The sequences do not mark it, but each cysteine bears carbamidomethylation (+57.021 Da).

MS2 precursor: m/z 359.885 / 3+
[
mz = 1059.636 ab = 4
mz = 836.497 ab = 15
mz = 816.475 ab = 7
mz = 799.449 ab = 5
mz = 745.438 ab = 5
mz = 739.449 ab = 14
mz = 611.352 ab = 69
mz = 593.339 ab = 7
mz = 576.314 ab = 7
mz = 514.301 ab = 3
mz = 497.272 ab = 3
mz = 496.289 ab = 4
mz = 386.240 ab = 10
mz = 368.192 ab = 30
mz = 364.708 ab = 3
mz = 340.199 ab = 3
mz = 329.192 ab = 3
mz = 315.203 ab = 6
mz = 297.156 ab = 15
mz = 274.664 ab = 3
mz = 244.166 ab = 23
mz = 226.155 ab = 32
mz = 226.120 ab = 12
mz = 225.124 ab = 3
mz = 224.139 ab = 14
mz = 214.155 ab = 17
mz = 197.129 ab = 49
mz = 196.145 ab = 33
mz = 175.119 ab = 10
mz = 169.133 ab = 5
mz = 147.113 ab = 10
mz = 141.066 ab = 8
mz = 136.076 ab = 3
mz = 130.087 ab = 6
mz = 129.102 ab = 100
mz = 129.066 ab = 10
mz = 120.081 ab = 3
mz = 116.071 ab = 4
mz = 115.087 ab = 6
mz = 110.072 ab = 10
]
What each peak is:
mz,ion
129.102,y1-H2O
611.352,y6
226.155,y2-H2O
368.192,int PQAA
244.166,y2
214.155,a2
297.156,int PQA
836.497,y8
739.449,y7
224.139,b2-H2O
147.113,y1
386.240,y4
816.475,b8-H2O
593.339,int PKPQAA
315.203,y3
130.087,y1-NH3
745.438,b7-H2O
497.272,y5-NH3
225.124,b2-NH3
514.301,y5
Proposed peptide: QLPKPQAAPK, high, 99%
Bonds covered: 8 of 9; Neutral mass: 1076.633 Da; Residues the ladder does not order: Q1-L2

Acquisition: Organisms in this study: Spodoptera frugiperda and Trichoplusia ni. Sample conditions: strain: Sf21; material: cells; extract: tryptic peptides, high pH reversed-phase prefractionated; method: MaxQuant Andromeda peak list, HCD FTMS. The protease used was trypsin. These are deconvoluted peaks, so an ion of higher charge, the precursor included, can appear at its 1+ m/z.